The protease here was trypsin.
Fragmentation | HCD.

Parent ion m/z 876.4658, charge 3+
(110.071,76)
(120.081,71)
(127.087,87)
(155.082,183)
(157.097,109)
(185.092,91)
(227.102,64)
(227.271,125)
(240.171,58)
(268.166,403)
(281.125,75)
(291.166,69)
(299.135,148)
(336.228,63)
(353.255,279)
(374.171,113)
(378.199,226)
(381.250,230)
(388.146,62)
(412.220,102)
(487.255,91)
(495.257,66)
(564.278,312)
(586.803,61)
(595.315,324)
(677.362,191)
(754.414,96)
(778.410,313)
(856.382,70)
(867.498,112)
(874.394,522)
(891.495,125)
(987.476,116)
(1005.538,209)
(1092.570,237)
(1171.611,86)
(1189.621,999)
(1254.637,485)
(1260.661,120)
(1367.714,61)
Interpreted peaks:
291.166 → y(3)
378.199 → y(4)
564.278 → y(5)
677.362 → y(6)
778.410 → y(7)
891.495 → y(8)
1005.538 → y(9)
1092.570 → y(10)
1189.621 → y(11)
595.315 → y(11)(2+)
1260.661 → y(12)
155.082 → b(2)
268.166 → b(3)
381.250 → b(4)
754.414 → b(7)
867.498 → b(8)
1254.637 → b(13)
1367.714 → b(14)
1171.611 → y(11)-H2O
586.803 → y(11)-NH3(2+)
127.087 → a(2)
240.171 → a(3)
353.255 → a(4)
157.097 → int. PS-CO
185.092 → int. PS
227.102 → int. PE
281.125 → int. PSN-H2O
299.135 → int. PSN
374.171 → int. PEF
412.220 → int. PSNL
487.255 → int. LPEF
120.081 → Imm-F
Shortlist:
- GPLLPEFLGGSADLAPSNLTLWSGSK (confidence 0.99)
Modifications: none; Chemical formula: C120H187N29O37; Monoisotopic mass: 2626.3643 Da; Precursor error: +4.3 ppm; Backbone bonds with an ion: 16 of 25; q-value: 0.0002; Observed mass: 2626.376 Da; Peptide ends: one end was not made by the enzyme; Residues whose order the peaks leave open: G1-P2, P5-F7, G9-D13, G24-K26